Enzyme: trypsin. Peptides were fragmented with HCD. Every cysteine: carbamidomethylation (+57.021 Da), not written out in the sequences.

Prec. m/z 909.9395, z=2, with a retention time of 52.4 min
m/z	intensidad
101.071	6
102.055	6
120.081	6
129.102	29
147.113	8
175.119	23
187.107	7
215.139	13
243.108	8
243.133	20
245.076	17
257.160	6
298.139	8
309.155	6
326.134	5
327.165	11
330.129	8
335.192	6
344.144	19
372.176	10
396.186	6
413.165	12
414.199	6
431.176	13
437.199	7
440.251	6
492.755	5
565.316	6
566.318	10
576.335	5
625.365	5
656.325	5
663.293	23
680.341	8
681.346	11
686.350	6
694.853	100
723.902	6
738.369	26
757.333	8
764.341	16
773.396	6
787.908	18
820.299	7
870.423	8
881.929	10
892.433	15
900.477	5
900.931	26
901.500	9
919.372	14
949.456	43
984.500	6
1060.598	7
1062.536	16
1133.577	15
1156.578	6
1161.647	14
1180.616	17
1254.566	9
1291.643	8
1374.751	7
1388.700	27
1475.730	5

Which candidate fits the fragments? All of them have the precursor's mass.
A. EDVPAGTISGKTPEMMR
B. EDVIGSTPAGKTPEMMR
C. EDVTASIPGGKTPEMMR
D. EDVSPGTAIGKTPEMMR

D
b and y ions matched to peaks: 13 for A, 13 for B, 13 for C and 20 for D.

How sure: very high, 99%
Fragment assignments: 102.055 (a1), 175.119 (y1), 187.107 (internal-VS), 245.076 (b2), 326.134 (b3-H2O), 327.165 (internal-PGTA), 344.144 (b3), 413.165 (b4-H2O), 431.176 (b4), 437.199 (y3), 440.251 (internal-PGTAI), 663.293 (y5), 694.853 (y13(2+)), 738.369 (y14(2+)), 757.333 (b8), 764.341 (y6), 787.908 (y15(2+)), 870.423 (b9), 892.433 (y7), 900.931 (p-H2O(2+)), 949.456 (y8), 1062.536 (y9), 1133.577 (y10), 1156.578 (b12), 1291.643 (y12), 1388.700 (y13), 1475.730 (y14)